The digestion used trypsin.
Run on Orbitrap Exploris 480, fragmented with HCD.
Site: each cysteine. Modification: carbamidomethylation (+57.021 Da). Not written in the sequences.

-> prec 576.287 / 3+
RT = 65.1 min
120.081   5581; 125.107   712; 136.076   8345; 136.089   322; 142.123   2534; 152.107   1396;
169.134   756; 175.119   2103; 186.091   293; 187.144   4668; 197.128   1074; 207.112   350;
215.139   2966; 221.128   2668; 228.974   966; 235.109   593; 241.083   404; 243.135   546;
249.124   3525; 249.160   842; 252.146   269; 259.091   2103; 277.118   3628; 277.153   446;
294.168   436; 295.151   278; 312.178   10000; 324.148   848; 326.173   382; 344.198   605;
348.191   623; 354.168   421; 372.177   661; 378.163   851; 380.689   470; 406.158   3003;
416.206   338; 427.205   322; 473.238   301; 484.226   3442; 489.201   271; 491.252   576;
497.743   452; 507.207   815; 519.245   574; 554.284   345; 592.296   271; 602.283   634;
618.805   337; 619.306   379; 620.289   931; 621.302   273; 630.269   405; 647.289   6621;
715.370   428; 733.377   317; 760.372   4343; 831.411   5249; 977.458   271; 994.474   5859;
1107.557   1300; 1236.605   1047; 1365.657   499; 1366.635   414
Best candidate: no peptide assigned
Observed mass: 1725.839 Da